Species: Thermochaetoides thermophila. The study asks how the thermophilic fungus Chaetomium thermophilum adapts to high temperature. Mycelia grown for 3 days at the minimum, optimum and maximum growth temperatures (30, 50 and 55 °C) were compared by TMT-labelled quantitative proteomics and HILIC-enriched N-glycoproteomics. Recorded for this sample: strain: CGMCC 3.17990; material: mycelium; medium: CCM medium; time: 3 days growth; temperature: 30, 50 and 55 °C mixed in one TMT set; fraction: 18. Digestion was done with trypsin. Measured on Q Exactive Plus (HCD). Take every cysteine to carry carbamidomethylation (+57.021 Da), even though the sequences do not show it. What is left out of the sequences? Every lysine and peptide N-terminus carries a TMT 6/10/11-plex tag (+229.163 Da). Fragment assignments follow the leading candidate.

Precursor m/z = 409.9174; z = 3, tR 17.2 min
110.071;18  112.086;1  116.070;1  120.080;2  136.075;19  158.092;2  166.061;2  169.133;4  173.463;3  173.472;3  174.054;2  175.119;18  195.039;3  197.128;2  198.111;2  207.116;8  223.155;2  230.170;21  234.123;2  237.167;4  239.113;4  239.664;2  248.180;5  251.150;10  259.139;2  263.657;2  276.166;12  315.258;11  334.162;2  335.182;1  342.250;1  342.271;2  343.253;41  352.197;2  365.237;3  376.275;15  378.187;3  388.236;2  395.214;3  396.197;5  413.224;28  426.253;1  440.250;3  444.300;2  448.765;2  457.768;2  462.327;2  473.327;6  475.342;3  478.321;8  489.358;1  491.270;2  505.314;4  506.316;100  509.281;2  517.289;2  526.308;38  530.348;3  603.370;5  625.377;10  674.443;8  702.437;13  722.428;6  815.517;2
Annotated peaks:
506.316 → b2
343.253 → b1
526.308 → y4
413.224 → y3
230.170 → cleaved tag
136.075 → Y immonium
110.071 → H immonium
175.119 → y1
702.437 → b4
276.166 → y2
315.258 → a1
251.150 → LH internal
625.377 → y5
207.116 → y3++
674.443 → a4
478.321 → a2
722.428 → y6
396.197 → y3-NH3
603.370 → b3
169.133 → PV-CO internal
239.113 → HT internal
395.214 → y3-H2O
198.111 → y3-H2O++
158.092 → y1-NH3
259.139 → y2-NH3
263.657 → y4++
509.281 → y4-NH3
352.197 → LHT internal
815.517 → b5
223.155 → LH-CO internal
197.128 → PV internal
112.086 → R-NH3 immonium
Sequence: IYPVLHTR, 0.99
Elemental formula: C55[13C]4H95N14[15N]O13
Calculated mass: 1226.7338 Da
Error: -2.8 ppm
Matched intensity: 82%
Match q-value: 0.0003
Observed mass: 1226.730 Da
Order not fixed by the main ion series: none